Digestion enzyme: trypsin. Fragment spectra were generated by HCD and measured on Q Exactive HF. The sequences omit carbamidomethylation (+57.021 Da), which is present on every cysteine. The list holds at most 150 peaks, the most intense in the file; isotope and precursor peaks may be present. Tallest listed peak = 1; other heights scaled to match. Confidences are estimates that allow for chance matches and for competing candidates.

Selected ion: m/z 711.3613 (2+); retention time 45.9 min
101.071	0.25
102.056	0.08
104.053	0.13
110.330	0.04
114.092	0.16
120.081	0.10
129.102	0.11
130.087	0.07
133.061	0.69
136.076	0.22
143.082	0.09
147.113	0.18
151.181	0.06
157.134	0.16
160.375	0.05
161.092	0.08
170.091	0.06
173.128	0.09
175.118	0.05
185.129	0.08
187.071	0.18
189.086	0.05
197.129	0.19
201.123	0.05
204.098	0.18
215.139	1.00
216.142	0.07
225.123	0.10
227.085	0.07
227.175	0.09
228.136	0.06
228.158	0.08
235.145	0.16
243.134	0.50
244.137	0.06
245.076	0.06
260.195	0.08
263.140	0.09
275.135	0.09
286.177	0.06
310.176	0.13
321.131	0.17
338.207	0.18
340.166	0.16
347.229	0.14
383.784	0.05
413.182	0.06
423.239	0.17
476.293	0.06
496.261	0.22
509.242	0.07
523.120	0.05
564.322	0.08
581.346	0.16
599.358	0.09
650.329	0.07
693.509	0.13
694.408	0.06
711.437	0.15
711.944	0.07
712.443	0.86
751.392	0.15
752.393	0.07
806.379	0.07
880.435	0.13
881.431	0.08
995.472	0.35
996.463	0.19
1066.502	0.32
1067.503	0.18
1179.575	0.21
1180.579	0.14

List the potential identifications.
ELLADEFEQSIK
Assignment confidence: 99%

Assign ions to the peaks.
101.07 immonium Q, 102.06 a1+, 120.08 immonium F, 129.10 y1-H2O+, 130.09 y1-NH3+, 147.11 y1+, 215.14 a2+, 216.14 a2+ M+1, 225.12 b2-H2O+, 243.13 b2+, 244.14 b2+ M+1, 260.20 y2+, 338.21 b3-H2O+, 347.23 y3+, 751.39 y6+, 752.39 y6+ M+1, 880.44 y7+, 881.43 y7+ M+1, 995.47 y8+, 1066.50 y9+, 1067.50 y9+ M+1, 1179.58 y10+, 1180.58 y10+ M+1

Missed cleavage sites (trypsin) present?
None were missed.

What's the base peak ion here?
At m/z 215.139 the ion is a2+, which denotes the first 2 residues (EL), charge 1+, minus CO.

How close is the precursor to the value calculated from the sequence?
The expected m/z is 711.3616, making the error -0.4 ppm.

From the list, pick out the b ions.
b2.